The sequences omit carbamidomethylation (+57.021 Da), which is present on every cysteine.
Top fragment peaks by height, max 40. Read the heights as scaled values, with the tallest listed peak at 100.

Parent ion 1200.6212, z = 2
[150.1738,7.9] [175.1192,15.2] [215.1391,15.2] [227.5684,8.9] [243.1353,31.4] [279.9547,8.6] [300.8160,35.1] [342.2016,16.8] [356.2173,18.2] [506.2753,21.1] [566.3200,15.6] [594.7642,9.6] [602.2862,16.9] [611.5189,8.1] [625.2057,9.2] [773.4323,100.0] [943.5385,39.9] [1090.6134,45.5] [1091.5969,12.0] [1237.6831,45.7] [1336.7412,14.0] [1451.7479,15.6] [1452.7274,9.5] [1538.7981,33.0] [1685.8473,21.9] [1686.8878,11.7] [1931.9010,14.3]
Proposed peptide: ELLLDMFSDVFFGIPAVLMSR [0.99]
Modifications: none
Calculated mass: 2399.2269 Da
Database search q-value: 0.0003
Measured neutral mass: 2399.228 Da
Residues the ladder does not order: E1-L2, D5-M6, G13-I14, P15-V17, L18-S20
Ions assigned: y1 at 175.12 | y4 at 506.28 | y7 at 773.43 | y9 at 943.54 | y10 at 1090.61 | y11 at 1237.68 | y12 at 1336.74 | y13 at 1451.75 | y14 at 1538.80 | y15 at 1685.85 | y17 at 1931.90 | b2 at 243.14 | b3 at 356.22 | b5-H2O at 566.32 | a2 at 215.14 | internal LLD at 342.20

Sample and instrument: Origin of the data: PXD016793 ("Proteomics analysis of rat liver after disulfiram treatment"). organism=Rattus norvegicus. Cleavage enzyme: trypsin. Acquisition: HCD on Q Exactive.